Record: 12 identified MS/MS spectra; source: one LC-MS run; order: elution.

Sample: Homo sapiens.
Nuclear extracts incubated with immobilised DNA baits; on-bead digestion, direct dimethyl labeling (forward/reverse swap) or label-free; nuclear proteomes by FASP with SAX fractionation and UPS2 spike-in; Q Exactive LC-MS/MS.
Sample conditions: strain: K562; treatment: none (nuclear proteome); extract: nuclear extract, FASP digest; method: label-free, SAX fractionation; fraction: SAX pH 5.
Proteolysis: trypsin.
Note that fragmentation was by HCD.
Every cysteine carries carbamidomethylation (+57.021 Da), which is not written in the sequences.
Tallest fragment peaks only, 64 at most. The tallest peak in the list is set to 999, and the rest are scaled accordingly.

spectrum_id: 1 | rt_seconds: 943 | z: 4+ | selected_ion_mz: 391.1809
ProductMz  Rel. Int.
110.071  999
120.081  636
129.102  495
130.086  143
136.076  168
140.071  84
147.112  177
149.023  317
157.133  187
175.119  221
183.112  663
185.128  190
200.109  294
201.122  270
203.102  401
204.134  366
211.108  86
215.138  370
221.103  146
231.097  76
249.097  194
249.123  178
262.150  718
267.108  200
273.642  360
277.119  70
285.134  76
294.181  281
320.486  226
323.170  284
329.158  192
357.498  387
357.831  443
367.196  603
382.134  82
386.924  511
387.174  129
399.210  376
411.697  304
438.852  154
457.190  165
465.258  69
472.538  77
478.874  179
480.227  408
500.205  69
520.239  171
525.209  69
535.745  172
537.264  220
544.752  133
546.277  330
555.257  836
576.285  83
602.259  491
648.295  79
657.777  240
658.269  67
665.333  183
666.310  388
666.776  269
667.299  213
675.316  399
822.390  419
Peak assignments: {"y1": 175.119, "y2": 262.150, "y3": 399.210, "y3 2+": 200.109, "y4": 546.277, "y4 2+": 273.642, "y5": 675.316, "y6": 822.390, "y6 2+": 411.697, "y7 2+": 480.227, "y7 3+": 320.486, "y8 2+": 544.752, "y9 2+": 602.259, "y10 2+": 666.776, "y5-H2O 2+": 329.158, "y8-H2O 2+": 535.745, "y10-H2O 2+": 657.777, "y10-NH3 2+": 658.269, "b4-NH3": 457.190, "b8-NH3 2+": 500.205, "precursor-NH3 4+": 386.924, "internal TE-CO": 203.102, "internal TE": 231.097, "internal EH-H2O": 249.097, "internal FE-CO": 249.123, "internal EH": 267.108, "internal FE": 277.119, "internal HF": 285.134, "internal DEH": 382.134, "immonium H": 110.071, "immonium F": 120.081, "precursor-NH3 4+ isotope": 387.174}
Possible identities:
1. KTEDEHFEFHSR, probability 0.99
From protein: Targeting protein for Xklp2 (TPX2, Q9ULW0)

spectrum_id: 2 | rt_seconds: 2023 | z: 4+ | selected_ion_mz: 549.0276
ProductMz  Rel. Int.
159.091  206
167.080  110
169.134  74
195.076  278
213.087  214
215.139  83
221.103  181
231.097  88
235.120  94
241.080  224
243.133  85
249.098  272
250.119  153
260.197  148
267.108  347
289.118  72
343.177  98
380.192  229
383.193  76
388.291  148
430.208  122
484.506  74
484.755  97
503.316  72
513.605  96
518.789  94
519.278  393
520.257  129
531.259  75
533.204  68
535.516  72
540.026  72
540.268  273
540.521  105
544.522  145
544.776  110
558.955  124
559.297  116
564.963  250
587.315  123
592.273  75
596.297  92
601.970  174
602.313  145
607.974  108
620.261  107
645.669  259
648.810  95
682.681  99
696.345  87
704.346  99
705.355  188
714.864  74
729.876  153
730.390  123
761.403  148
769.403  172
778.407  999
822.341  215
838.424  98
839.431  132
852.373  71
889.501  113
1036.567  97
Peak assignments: {"y2": 260.197, "y3": 388.291, "y4": 503.316, "y6": 761.403, "y7": 889.501, "y8": 1036.567, "y8 2+": 518.789, "y9 2+": 587.315, "y12 2+": 729.876, "y13 2+": 778.407, "y13 3+": 519.278, "y14 3+": 564.963, "y15 3+": 607.974, "y16 3+": 645.669, "y16 4+": 484.506, "y13-H2O 2+": 769.403, "y14-NH3 2+": 838.424, "b2-H2O": 241.080, "b5-H2O": 620.261, "a2": 231.097, "precursor-H2O 4+": 544.522, "internal EL-CO": 215.139, "internal HP": 235.120, "internal EL": 243.133, "internal EH-H2O": 249.098, "internal EH": 267.108, "internal LEH": 380.192, "internal PGVE": 383.193, "y16 4+ isotope": 484.755, "precursor-H2O 4+ isotope": 544.776}
Possible identities:
1. EELEHPGVEHFKEEDKLK, probability 0.99
From protein: PHD finger protein 3 (PHF3, Q92576)

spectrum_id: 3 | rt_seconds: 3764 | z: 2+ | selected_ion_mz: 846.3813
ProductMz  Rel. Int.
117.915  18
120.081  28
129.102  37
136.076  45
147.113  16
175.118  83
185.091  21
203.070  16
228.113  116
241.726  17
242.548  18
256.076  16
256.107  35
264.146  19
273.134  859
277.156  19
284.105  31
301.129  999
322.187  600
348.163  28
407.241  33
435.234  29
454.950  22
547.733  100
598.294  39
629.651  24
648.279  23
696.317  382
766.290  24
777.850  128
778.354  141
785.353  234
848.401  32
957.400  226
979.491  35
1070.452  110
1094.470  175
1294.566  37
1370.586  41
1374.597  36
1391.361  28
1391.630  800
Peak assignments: {"y1": 175.118, "y2": 322.187, "y6": 785.353, "y8": 957.400, "y9": 1094.470, "y9 2+": 547.733, "y11": 1294.566, "y12": 1391.630, "y12 2+": 696.317, "y13 2+": 777.850, "b2": 301.129, "b5": 598.294, "b12": 1370.586, "y12-NH3": 1374.597, "a2": 273.134, "internal PS": 185.091, "internal PSIH": 435.234, "immonium F": 120.081, "immonium Y": 136.076, "y13 2+ isotope": 778.354}
Possible identities:
1. HYPSIHGDFSNDFR, probability 0.99
From protein: Integrator complex subunit 9 (INTS9, Q9NV88)

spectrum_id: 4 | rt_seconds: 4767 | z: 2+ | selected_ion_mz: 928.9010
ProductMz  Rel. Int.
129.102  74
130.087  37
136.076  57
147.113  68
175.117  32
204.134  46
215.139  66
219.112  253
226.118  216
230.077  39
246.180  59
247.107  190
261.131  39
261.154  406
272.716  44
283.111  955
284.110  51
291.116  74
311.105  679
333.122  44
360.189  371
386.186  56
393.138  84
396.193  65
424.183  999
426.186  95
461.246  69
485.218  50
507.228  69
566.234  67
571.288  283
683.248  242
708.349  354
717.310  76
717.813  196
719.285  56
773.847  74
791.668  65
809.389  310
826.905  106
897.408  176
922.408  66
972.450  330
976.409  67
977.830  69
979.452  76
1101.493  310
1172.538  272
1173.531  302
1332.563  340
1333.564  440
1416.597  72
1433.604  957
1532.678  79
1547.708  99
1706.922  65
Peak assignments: {"y1": 147.113, "y2": 204.134, "y3": 261.154, "y5": 571.288, "y6": 708.349, "y7": 809.389, "y8": 972.450, "y9": 1101.493, "y10": 1172.538, "y11": 1332.563, "y13 2+": 773.847, "b2": 311.105, "b3": 424.183, "b11": 1433.604, "b11 2+": 717.310, "y1-H2O": 129.102, "y1-NH3": 130.087, "y12-NH3": 1416.597, "b2-CH4SO": 247.107, "b3-CH4SO": 360.189, "b4-H2O": 507.228, "a2": 283.111, "a3": 396.193, "internal IT": 215.139, "internal TCA": 333.122, "immonium Y": 136.076, "y10 isotope": 1173.531, "y11 isotope": 1333.564}
Possible identities:
1. M[+15.9949]YITCAEYTHFYGGK, probability 0.99
From protein: RING-type E3 ubiquitin-protein ligase PPIL2 (PPIL2, Q13356)

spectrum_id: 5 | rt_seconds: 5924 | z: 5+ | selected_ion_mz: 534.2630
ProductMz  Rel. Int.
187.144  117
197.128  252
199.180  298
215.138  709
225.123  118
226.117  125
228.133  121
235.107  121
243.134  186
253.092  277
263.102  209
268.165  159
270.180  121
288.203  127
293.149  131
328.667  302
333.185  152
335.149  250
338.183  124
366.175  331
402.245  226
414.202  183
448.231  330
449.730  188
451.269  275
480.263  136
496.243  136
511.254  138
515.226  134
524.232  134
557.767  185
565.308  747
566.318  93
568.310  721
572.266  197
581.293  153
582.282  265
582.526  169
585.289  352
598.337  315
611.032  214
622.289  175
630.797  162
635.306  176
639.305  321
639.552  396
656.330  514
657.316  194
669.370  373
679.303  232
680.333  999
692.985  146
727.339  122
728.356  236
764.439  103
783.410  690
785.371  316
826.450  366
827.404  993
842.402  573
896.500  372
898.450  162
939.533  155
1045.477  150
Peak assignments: {"y2": 335.149, "y3": 448.231, "y4": 585.289, "y4 2+": 293.149, "y5": 656.330, "y5 2+": 328.667, "y6": 785.371, "y7": 898.450, "y7 2+": 449.730, "y9 2+": 557.767, "y10 2+": 622.289, "y11 2+": 679.303, "y14 3+": 572.266, "y5-NH3": 639.305, "a2": 199.180, "internal LDH": 366.175}
Possible identities:
1. ILDHLTM[+15.9949]IDNKNESELEAHLCR, probability 0.90
From protein: Cytoskeleton-associated protein 5 (CKAP5, Q14008)

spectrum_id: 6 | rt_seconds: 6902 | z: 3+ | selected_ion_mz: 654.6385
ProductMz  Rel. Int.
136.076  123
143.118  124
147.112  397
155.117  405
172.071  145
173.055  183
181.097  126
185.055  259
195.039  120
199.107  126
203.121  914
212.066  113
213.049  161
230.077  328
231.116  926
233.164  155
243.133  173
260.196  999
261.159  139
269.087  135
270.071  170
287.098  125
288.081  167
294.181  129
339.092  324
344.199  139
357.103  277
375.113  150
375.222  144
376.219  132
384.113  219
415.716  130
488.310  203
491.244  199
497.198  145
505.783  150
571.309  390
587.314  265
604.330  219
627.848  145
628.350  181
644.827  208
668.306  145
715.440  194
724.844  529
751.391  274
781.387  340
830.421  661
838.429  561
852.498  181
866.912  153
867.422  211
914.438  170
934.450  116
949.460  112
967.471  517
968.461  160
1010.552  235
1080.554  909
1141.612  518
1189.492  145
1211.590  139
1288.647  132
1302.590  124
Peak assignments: {"y1": 147.112, "y2": 260.196, "y3": 375.222, "y4": 488.310, "y7": 852.498, "y9": 1010.552, "y9 2+": 505.783, "y10 2+": 587.314, "y11": 1288.647, "y11 2+": 644.827, "y12 2+": 724.844, "y13 2+": 781.387, "y15 2+": 866.912, "b2": 230.077, "b3": 287.098, "b2-H2O": 212.066, "b2-NH3": 213.049, "b3-H2O": 269.087, "b3-NH3": 270.071, "b4-NH3": 384.113, "b5-NH3": 497.198, "immonium Y": 136.076}
Possible identities:
1. DNGNLCDYGTHNILDLK, probability 0.99
From protein: Shugoshin 2 (SGO2, Q562F6)

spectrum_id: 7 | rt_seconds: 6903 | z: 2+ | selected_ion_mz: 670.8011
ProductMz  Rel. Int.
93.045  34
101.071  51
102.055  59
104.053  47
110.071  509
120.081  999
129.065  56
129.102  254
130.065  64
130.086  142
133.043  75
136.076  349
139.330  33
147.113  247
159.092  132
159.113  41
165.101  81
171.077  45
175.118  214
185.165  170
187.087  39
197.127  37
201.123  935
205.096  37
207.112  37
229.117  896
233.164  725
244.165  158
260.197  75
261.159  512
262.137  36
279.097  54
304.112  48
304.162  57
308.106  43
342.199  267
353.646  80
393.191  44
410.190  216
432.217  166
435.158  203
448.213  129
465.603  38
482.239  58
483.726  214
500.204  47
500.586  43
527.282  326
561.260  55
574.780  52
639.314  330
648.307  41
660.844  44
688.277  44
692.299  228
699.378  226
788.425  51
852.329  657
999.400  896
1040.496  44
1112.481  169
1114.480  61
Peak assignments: {"y1": 175.118, "y2": 304.162, "y3": 432.217, "y4": 561.260, "y5": 692.299, "y6": 852.329, "y7": 999.400, "y7 2+": 500.204, "y8": 1112.481, "b2": 229.117, "b3": 342.199, "a2": 201.123, "internal IF-CO": 233.164, "internal IF": 261.159, "internal FC": 308.106, "immonium Q": 101.071, "immonium E": 102.055, "immonium M": 104.053, "immonium F": 120.081, "immonium C(cam)": 133.043}
Possible identities:
1. DLIFCMEQER, probability 0.99
From protein: Transcription initiation factor TFIID subunit 4B (TAF4B, Q92750)

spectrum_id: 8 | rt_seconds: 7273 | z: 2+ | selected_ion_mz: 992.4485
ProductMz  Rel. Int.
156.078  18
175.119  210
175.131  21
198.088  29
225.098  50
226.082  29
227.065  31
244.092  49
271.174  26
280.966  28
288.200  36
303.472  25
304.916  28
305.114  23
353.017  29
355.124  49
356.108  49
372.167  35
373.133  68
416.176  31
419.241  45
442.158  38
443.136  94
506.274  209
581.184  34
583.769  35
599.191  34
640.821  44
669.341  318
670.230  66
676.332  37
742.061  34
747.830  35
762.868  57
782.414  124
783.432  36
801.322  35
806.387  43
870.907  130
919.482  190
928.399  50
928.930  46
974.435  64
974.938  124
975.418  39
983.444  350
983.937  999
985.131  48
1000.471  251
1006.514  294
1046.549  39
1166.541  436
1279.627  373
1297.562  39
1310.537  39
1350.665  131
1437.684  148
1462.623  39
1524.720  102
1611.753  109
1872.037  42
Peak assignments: {"y1": 175.119, "y2": 288.200, "y3": 419.241, "y4": 506.274, "y5": 669.341, "y6": 782.414, "y7": 919.482, "y8": 1006.514, "y9": 1166.541, "y9 2+": 583.769, "y10": 1279.627, "y11": 1350.665, "y12": 1437.684, "y13": 1524.720, "y13 2+": 762.868, "y14": 1611.753, "y14 2+": 806.387, "y15 2+": 870.907, "b2": 244.092, "b3": 373.133, "y2-NH3": 271.174, "b2-H2O": 226.082, "b2-NH3": 227.065, "b3-H2O": 355.124, "b3-NH3": 356.108, "b4-H2O": 442.158, "b4-NH3": 443.136, "b8-NH3": 801.322, "b12-H2O": 1297.562, "precursor-H2O 2+": 983.444, "precursor-NH3 2+": 983.937, "internal SH": 225.098}
Possible identities:
1. QDESSSALCSHLYSMIR, probability 0.99
From protein: Nipped-B-like protein (NIPBL, Q6KC79)

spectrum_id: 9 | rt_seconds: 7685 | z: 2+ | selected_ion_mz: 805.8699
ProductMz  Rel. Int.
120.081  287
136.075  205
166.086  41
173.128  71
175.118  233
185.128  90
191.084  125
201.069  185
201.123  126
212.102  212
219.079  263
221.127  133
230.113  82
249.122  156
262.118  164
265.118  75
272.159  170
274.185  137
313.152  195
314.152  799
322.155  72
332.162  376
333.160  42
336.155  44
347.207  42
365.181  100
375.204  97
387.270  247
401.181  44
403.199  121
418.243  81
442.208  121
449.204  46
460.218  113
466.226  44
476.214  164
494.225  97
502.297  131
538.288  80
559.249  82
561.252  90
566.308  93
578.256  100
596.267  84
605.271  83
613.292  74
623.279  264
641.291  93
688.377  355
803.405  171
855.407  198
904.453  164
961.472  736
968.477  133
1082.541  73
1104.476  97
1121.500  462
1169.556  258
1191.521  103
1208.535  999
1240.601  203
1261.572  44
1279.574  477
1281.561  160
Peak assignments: {"y1": 175.118, "y2": 274.185, "y3": 387.270, "y4": 502.297, "y5": 688.377, "y6": 803.405, "y7": 904.453, "y8": 961.472, "y9": 1121.500, "y9 2+": 561.252, "y10": 1208.535, "y11": 1279.574, "b2": 219.079, "b3": 332.162, "b4": 403.199, "y9-NH3": 1104.476, "y10-NH3": 1191.521, "y11-H2O": 1261.572, "b2-H2O": 201.069, "b3-H2O": 314.152, "a2": 191.084, "a4": 375.204, "internal SL-CO": 173.128, "internal LA": 185.128, "internal SL": 201.123, "internal SLA": 272.159}
Possible identities:
1. MSLASCGTDWDIVR, probability 0.99
From protein: Pre-mRNA-splicing factor ATP-dependent RNA helicase PRP16 (DHX38, Q92620)

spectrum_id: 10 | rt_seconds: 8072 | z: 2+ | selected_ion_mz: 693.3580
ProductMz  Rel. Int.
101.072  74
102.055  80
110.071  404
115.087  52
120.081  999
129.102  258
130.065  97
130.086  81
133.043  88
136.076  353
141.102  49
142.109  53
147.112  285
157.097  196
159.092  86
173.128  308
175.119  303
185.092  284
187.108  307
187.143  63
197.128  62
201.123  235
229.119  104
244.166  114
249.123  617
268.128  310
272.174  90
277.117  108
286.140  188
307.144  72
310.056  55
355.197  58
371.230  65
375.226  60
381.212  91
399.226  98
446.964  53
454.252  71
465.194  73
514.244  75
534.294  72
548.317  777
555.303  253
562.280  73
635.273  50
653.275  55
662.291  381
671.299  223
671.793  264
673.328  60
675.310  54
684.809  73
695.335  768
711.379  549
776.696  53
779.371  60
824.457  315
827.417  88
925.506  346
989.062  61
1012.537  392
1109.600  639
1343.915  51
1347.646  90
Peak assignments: {"y1": 175.119, "y4": 548.317, "y5": 711.379, "y6": 824.457, "y7": 925.506, "y8": 1012.537, "y9": 1109.600, "y9 2+": 555.303, "b2": 277.117, "y7-H2O 2+": 454.252, "a2": 249.123, "internal PS-CO": 157.097, "internal PS": 185.092, "internal PST-H2O": 268.128, "internal PST": 286.140, "internal PSTLY": 562.280, "immonium E": 102.055, "immonium F": 120.081, "immonium Y": 136.076}
Possible identities:
1. FEPSTLYPYLR, probability 0.99
From protein: Teashirt homolog 1 (TSHZ1, Q6ZSZ6)

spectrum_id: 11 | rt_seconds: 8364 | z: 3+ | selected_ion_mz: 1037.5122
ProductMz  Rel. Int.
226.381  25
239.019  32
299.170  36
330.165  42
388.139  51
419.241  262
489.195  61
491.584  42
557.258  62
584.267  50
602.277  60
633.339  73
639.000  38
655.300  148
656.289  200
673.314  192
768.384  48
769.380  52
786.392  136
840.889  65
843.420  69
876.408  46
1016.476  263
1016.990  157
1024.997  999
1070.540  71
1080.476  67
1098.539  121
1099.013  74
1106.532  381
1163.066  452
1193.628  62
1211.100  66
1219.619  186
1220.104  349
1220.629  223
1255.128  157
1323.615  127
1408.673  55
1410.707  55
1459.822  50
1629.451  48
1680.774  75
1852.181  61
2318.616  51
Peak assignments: {"y3": 419.241, "y5": 633.339, "y9": 1070.540, "y12": 1408.673, "y15": 1680.774, "y15 2+": 840.889, "y16 2+": 876.408, "y19 2+": 1024.997, "y20 2+": 1106.532, "y21 2+": 1163.066, "y22 2+": 1219.619, "y23 2+": 1255.128, "b6": 602.277, "b7": 673.314, "b8": 786.392, "y19-NH3 2+": 1016.476, "y22-NH3 2+": 1211.100, "b6-H2O": 584.267, "b7-H2O": 655.300, "b7-NH3": 656.289, "b8-H2O": 768.384, "b8-NH3": 769.380, "internal NAI": 299.170, "internal LTD": 330.165}
Possible identities:
1. ALTDSNAILYPSLASNASNHNSHVVDMLR, probability 0.90
From protein: Host cell factor 2 (HCFC2, Q9Y5Z7)

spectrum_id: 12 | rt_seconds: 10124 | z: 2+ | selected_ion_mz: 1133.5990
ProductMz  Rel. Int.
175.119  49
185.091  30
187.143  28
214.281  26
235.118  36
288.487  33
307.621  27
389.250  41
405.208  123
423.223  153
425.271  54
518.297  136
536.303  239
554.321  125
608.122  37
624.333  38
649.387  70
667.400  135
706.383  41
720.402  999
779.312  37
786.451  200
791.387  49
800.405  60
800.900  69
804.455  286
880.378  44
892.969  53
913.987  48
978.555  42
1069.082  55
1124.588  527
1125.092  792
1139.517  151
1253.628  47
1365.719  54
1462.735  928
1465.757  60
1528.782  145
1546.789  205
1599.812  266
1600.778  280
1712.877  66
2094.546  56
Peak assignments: {"y1": 175.119, "y3": 389.250, "y6": 720.402, "y10": 1139.517, "y13": 1462.735, "y14": 1599.812, "y14 2+": 800.405, "y15": 1712.877, "y19 2+": 1069.082, "b5": 554.321, "b6": 667.400, "b7": 804.455, "b14": 1546.789, "y14-H2O 2+": 791.387, "b4-H2O": 423.223, "b5-H2O": 536.303, "b6-H2O": 649.387, "b7-H2O": 786.451, "b14-H2O": 1528.782, "precursor-H2O 2+": 1124.588, "precursor-NH3 2+": 1125.092, "internal HP": 235.118, "y14 2+ isotope": 800.900}
Possible identities:
1. EPLTIIHPLLGCSDPYALTR, probability 0.90
From protein: DNA repair endonuclease XPF (ERCC4, Q92889)